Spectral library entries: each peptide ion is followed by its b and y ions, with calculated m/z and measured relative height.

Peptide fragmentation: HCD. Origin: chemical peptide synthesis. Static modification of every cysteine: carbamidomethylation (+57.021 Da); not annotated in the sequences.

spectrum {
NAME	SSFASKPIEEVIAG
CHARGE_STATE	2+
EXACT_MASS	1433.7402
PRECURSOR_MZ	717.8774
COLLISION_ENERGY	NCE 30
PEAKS
147.08   20% = y2
175.07   5% = b2
260.16   11% = y3
322.14   11% = b3
393.18   13% = b4
474.25   6% = b9^2
480.21   7% = b5
538.77   51% = b10^2
588.30   15% = b11^2
608.30   10% = b6
818.44   6% = b8
947.48   15% = b9
1076.53   100% = b10
1175.59   87% = b11
1288.68   5% = b12
}

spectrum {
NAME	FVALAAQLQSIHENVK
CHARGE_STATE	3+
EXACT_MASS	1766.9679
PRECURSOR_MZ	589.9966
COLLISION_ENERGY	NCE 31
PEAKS
147.11   17% = y1
246.18   7% = y2
247.14   97% = b2
313.67   1% = y5^2
318.18   54% = b3
360.22   13% = y3
370.21   4% = y6^2
413.72   2% = y7^2
431.27   5% = b4
477.75   3% = y8^2
489.27   17% = y4
502.30   3% = b5
534.30   14% = y9^2
598.33   16% = y10^2
626.33   35% = y5
633.84   46% = y11^2
669.36   70% = y12^2
725.90   29% = y13^2
739.41   11% = y6
761.42   100% = y14^2
810.96   6% = y15^2
826.44   36% = y7
954.50   32% = y8
1067.58   34% = y9
1195.64   12% = y10
1266.68   8% = y11
1337.72   5% = y12
}

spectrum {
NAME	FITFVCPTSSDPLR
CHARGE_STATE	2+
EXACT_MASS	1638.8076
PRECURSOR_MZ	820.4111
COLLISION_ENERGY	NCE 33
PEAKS
175.12   8% = y1
261.16   37% = b2
288.20   1% = y2
362.21   30% = b3
385.26   100% = y3
388.20   1% = y7^2
436.73   5% = y8^2
500.28   3% = y4
509.28   6% = b4
516.74   11% = y9^2
566.28   1% = y10^2
587.31   4% = y5
608.34   4% = b5
674.35   5% = y6
768.37   1% = b6
775.39   5% = y7
872.45   82% = y8
1032.48   78% = y9
1131.55   30% = y10
1278.61   14% = y11
1379.66   19% = y12
1492.75   1% = y13
}

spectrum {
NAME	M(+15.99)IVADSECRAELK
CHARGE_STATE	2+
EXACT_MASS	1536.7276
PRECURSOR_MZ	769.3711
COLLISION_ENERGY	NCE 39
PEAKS
147.11   31% = y1
260.20   22% = y2
261.13   78% = b2
360.20   61% = b3
389.24   3% = y3
431.23   2% = b4
460.28   10% = y4
496.75   5% = y8^2
589.78   6% = y10^2
616.38   8% = y5
639.31   5% = y11^2
695.85   2% = y12^2
762.33   2% = b7
776.41   38% = y6
905.45   13% = y7
992.48   96% = y8
1107.51   47% = y9
1149.50   27% = b10
1178.55   100% = y10
1277.62   77% = y11
1390.70   6% = y12
}

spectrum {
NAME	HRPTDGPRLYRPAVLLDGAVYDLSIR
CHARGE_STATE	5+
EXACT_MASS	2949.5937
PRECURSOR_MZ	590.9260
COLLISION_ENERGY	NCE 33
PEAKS
175.12   7% = y1
244.66   1% = y4^2
288.20   3% = y2
294.17   3% = b2
375.24   20% = y3
383.71   4% = y6^2
433.24   1% = y7^2
459.24   1% = b8^2
488.32   37% = y4
539.63   1% = b14^3
577.33   7% = b15^3
603.35   48% = y5
607.29   28% = b5
615.02   5% = b16^3
653.36   27% = b17^3
672.37   51% = b18^3
696.05   100% = b19^3
729.07   34% = b20^3
766.41   44% = y6
783.43   2% = b21^3
801.45   1% = y15^2
821.77   6% = b22^3
865.48   4% = y7
865.48   4% = b15^2
993.54   1% = y9
1043.57   3% = b19^2
}

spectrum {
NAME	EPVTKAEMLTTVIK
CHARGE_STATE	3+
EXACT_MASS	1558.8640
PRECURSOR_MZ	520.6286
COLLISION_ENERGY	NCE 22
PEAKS
147.11   8% = y1
227.10   1% = b2
260.20   7% = y2
281.18   10% = y5^2
337.73   16% = y6^2
359.27   5% = y3
403.25   11% = y7^2
460.31   23% = y4
503.29   4% = y9^2
561.36   100% = y5
567.33   14% = y10^2
617.86   67% = y11^2
667.39   40% = y12^2
674.44   50% = y6
707.39   2% = b13^2
805.49   23% = y7
934.53   3% = y8
1005.56   2% = y9
}

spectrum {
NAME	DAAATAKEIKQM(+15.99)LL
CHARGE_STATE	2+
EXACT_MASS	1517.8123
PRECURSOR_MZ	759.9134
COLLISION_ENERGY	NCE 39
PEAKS
132.10   3% = y1
187.07   100% = b2
245.19   8% = y2
258.11   97% = b3
315.17   4% = b7^2
329.15   21% = b4
392.22   3% = y3
430.19   5% = b5
520.28   1% = y4
564.31   2% = b11^2
629.33   3% = b7
631.36   2% = y11^2
648.37   9% = y5
758.37   14% = b8
761.46   2% = y6
871.45   5% = b9
890.50   2% = y7
999.55   1% = b10
1018.60   2% = y8
1089.63   1% = y9
}

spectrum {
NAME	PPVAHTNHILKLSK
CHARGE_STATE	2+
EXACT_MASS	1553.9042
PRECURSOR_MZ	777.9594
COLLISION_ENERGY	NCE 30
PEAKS
147.11   7% = y1
195.11   7% = b2
234.14   21% = y2
294.18   15% = b3
347.23   33% = y3
365.22   18% = b4
427.72   24% = b8^2
475.32   18% = y4
484.26   26% = b9^2
502.28   7% = b5
540.80   37% = b10^2
588.41   16% = y5
604.85   41% = b11^2
661.39   100% = b12^2
704.91   41% = b13^2
717.37   10% = b7
729.43   56% = y13^2
854.43   21% = b8
967.51   25% = b9
1053.64   12% = y9
1080.59   37% = b10
1190.70   11% = y10
1208.69   19% = b11
1261.74   7% = y11
1360.81   9% = y12
}